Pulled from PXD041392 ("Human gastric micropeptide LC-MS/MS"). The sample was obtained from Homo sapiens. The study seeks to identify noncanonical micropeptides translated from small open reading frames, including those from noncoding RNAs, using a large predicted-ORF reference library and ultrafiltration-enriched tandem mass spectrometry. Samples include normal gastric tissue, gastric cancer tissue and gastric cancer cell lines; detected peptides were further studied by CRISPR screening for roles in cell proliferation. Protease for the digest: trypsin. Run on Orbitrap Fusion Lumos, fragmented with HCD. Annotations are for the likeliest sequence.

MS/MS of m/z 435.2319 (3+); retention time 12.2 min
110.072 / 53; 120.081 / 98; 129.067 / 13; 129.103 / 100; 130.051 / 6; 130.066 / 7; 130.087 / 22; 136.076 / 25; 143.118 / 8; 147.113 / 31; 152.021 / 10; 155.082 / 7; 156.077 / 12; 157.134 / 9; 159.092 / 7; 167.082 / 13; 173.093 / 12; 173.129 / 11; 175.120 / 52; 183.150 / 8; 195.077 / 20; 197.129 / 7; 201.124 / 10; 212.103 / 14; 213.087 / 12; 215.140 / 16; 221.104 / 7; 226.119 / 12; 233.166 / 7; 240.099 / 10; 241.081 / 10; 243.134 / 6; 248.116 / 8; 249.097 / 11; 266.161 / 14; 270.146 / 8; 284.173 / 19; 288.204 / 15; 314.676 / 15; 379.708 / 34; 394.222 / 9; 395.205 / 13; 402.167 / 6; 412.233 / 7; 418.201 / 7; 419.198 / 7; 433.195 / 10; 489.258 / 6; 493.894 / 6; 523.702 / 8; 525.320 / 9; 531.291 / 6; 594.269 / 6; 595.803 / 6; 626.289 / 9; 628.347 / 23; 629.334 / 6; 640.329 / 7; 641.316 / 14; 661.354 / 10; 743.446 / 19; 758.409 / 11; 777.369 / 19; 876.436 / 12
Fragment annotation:
157.13,a2
159.09,immonium W
175.12,y1
489.26,y3
595.80,y10^2
777.37,y6
876.44,y7
ID: LADKVNSSWQR
Probability: 90%
Mods: none
Molecular formula: C56H90N18O18
Theoretical neutral mass: 1302.6680 Da
Intensity explained: 11%
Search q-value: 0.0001
Observed mass: 1302.674 Da